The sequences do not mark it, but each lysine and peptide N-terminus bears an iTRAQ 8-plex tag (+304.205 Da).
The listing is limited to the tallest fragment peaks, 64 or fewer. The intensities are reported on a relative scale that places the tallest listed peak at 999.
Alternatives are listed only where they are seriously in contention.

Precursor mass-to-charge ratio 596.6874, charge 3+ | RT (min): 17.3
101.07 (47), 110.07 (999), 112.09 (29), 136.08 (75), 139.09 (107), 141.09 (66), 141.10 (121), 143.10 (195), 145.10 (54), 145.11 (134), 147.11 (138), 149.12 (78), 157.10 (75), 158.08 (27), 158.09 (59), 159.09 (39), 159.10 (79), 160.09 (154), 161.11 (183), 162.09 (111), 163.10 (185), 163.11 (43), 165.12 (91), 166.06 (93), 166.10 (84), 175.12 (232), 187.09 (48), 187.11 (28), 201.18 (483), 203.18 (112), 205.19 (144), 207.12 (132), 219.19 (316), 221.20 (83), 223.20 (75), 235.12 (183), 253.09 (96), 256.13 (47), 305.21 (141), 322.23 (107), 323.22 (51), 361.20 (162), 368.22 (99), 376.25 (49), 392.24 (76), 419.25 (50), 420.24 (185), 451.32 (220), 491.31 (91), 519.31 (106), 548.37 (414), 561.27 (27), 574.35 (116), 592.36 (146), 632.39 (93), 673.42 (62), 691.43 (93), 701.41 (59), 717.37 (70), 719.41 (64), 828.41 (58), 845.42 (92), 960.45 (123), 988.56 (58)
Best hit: DVISVSTPHPK
Estimated confidence: 0.99
Mods: only the fixed ones
Molecular formula: C66[13C]14H134N20[15N]2O23
Explained intensity: 31%
Bond coverage: 6 of 10
Species: Acanthochromis polyacanthus
Neutral mass: 1787.040 Da
Peak identities:
y1: 451.32
y2: 548.37
b1: 420.24
b2: 519.31
b3: 632.39
b4: 719.41
b4-H2O: 701.41
b7-H2O: 988.56
a1: 392.24
a2: 491.31
Imm-H: 110.07
whole tag: 305.21
Probably mixed in: SVTVHDQGVAEWR, charge 3, m/z 596.65; its peaks: y1 175.12, y2 361.20, y4 561.27, b3 592.36, b4 691.43, y6 717.37, y7 845.42, y8 960.45

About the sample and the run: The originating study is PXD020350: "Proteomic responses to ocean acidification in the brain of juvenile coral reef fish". Taxon: Acanthochromis polyacanthus. Experimental condition: material: whole brain; time: juvenile, 5 weeks old; extract: protein, tryptic peptides, SCX fractionated; mixed channels: control and elevated CO2 (short-term, long-term, inter-generational) for sensitive and tolerant parental phenotypes. Digestion was done with trypsin. Recorded on Q Exactive HF.